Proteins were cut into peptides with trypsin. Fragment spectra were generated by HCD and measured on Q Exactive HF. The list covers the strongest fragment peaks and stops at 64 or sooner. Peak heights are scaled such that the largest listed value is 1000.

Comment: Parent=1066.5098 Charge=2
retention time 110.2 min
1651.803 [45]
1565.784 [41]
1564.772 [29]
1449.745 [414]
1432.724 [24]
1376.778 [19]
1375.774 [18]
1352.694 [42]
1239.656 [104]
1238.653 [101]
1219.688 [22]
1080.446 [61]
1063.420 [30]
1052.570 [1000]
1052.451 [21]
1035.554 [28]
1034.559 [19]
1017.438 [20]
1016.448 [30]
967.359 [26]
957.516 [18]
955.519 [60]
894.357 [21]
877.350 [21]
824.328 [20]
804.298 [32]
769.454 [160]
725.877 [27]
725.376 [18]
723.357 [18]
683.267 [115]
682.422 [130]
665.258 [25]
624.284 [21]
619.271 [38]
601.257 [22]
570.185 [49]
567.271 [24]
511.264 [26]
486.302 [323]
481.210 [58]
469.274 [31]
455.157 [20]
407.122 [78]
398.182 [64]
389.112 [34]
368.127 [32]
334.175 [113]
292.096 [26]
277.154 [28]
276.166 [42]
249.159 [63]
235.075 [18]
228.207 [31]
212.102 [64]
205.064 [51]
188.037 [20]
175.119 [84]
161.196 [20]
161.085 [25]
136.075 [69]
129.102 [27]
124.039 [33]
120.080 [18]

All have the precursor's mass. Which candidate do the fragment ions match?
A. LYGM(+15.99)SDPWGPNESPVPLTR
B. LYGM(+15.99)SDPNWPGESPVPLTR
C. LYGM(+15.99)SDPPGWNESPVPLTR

Choose B, LYGM(+15.99)SDPNWPGESPVPLTR.

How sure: high, 99%
Marked peaks: 136.075 [immonium Y], 175.119 [y1], 205.064 [internal-GM(+15.99)], 212.102 [internal-PN], 235.075 [internal-M(+15.99)S], 249.159 [a2], 276.166 [y2], 277.154 [b2], 292.096 [internal-GM(+15.99)S], 334.175 [b3], 368.127 [internal-YGM(+15.99)], 398.182 [internal-PNW], 407.122 [internal-GM(+15.99)SD], 455.157 [internal-YGM(+15.99)S], 469.274 [y4-NH3], 481.210 [b4], 486.302 [y4], 619.271 [b6-CH4SO], 665.258 [b6-H2O], 682.422 [y6], 683.267 [b6], 725.376 [y13 2+], 725.877 [y13 2+ M+1], 769.454 [y7], 894.357 [b8], 955.519 [y9], 1016.448 [b9-CH4SO], 1034.559 [y10-H2O], 1052.451 [a9], 1052.570 [y10], 1063.420 [b9-NH3], 1080.446 [b9], 1238.653 [y11], 1239.656 [y11 M+1], 1352.694 [y12], 1432.724 [y13-NH3], 1449.745 [y13], 1564.772 [y14], 1565.784 [y14 M+1], 1651.803 [y15]